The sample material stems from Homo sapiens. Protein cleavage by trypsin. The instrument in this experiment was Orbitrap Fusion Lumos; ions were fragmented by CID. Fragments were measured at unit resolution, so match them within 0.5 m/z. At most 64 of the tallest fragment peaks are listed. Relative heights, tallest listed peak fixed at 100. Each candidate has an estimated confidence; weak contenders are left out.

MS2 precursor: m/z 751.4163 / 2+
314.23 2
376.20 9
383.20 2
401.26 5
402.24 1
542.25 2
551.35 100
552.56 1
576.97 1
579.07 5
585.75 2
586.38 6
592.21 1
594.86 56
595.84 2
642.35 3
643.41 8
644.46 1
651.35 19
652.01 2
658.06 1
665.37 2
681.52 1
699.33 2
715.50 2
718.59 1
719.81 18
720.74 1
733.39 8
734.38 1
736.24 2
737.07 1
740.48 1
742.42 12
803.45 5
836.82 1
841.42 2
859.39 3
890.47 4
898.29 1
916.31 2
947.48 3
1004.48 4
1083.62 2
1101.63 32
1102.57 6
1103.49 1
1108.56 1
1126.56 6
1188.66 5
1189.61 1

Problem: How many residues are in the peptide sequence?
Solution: 13 amino acid residues.

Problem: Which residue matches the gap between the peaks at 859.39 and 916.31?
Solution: The match is glycine (G): gap 56.92, residue mass 57.02.

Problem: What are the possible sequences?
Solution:
- SILSPGGSC[+57.0215]GPIK[+229.1629] 0.99

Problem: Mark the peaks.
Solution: b3 (314.23), y1 (376.20), b4-H2O (383.20), b4 (401.26), b4 iso1 (402.24), y9++ (551.35), y10-H2O++ (585.75), y3 (586.38), y10++ (594.86), y11-H2O++ (642.35), y4 (643.41), y4 iso1 (644.46), y11++ (651.35), b8 (699.33), precursor-H2O++ (742.42), y5 (803.45), b9 (859.39), y6 (890.47), b10 (916.31), y7 (947.48), y8 (1004.48), y9 (1101.63), y9 iso1 (1102.57), b12 (1126.56), y10 (1188.66), y10 iso1 (1189.61)

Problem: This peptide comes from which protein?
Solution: General transcription factor II-I (GTF2I, P78347), residues 207 to 219.

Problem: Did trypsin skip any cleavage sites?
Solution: None.

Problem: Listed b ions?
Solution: b3, b4, b8, b9, b10 and b12.

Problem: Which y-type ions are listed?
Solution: y1, y3, y4, y5, y6, y7, y8, y9, y10 and y11.